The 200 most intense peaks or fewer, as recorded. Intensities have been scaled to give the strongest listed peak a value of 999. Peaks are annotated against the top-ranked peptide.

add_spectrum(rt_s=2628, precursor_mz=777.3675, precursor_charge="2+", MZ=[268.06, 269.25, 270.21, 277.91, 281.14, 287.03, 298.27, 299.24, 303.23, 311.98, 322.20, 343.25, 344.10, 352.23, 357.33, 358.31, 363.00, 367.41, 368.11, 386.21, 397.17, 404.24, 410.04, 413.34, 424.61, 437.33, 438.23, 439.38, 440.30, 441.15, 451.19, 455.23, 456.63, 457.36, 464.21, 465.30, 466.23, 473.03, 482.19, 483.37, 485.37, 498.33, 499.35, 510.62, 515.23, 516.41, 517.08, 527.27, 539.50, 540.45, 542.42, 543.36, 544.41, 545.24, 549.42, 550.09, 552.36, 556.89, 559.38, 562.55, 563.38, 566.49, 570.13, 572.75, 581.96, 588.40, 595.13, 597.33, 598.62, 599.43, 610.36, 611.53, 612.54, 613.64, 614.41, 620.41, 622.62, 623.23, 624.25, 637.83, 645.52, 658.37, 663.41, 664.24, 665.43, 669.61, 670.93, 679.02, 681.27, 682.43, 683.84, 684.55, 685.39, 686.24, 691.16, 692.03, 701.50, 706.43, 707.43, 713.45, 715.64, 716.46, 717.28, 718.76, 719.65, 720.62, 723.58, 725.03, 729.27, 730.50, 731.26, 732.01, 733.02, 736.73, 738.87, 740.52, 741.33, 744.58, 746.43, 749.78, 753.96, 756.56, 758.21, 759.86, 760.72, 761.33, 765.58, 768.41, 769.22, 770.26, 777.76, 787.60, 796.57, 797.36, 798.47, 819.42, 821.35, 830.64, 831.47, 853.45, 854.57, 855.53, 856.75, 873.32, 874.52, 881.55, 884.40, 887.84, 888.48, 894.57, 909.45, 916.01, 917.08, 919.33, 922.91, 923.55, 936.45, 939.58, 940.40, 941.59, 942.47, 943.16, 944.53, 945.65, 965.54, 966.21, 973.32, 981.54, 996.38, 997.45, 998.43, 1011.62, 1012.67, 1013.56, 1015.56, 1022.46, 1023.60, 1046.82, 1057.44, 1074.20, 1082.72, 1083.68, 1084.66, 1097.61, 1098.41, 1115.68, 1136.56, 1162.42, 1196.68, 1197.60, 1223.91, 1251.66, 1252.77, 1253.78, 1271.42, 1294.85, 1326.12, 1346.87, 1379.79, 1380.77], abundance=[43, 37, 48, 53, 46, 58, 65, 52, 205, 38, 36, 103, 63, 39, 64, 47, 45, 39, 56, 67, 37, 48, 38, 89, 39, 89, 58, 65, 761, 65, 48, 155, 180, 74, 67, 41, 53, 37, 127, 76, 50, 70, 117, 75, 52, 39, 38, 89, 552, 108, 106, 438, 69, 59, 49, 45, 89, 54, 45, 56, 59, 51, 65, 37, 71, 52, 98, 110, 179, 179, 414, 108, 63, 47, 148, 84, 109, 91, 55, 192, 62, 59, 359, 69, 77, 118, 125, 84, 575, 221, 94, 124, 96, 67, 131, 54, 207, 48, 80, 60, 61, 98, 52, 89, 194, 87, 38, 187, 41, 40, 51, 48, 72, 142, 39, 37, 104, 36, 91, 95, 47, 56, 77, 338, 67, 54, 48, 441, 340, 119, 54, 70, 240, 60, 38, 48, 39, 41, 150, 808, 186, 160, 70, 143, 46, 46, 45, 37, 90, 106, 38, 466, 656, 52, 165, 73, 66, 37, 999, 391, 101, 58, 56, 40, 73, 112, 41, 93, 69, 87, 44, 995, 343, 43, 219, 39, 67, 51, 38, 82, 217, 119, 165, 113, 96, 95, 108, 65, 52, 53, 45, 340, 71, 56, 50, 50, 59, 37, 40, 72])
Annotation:
- y2+, 303.23
- y3+, 440.30
- y3+ M+1, 441.15
- b4-NH3+, 455.23
- y4+, 539.50
- y4+ M+1, 540.45
- b5+, 543.36
- b5+ M+1, 544.41
- b6-NH3+, 597.33
- y5+, 610.36
- y5+ M+1, 611.53
- b6+, 614.41
- y13++ or y6-H2O+, 663.41
- y6+, 681.27
- y6+ M+1, 682.43
- b7+, 701.50
- b8-H2O+, 740.52
- b8-NH3+, 741.33
- prec-H2O++, 768.41
- y7+, 796.57
- y8+, 853.45
- y8+ M+1, 854.57
- b9+, 873.32
- y9+, 940.40
- y9+ M+1, 941.59
- b10+, 944.53
- b10+ M+1, 945.65
- b11-H2O+, 997.45
- y10+, 1011.62
- y10+ M+1, 1012.67
- b11+, 1015.56
- y11+, 1082.72
- y11+ M+1, 1083.68
- b12-NH3+, 1097.61
- y12+, 1196.68
- b13+, 1251.66
- b13+ M+1, 1252.77
- b14+, 1379.79
Interpretation: DLENAASGDAAVHQR
Match probability: 0.99
Other possibilities: none close
Modified residues: none
Explained intensity: 45%
Source protein: Regulation of nuclear pre-mRNA domain-containing protein 1A (RPRD1A, Q96P16)
Protein positions: 172-186
Organism: Homo sapiens
Peptide ends: one end was not made by the enzyme

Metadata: Organism: Homo sapiens. Experimental condition: strain: HEK293T; material: nucleosome/chromatin fraction; extract: affinity purification. The proteins were cleaved with trypsin. MS2 resolution: low (0.5 m/z tolerance).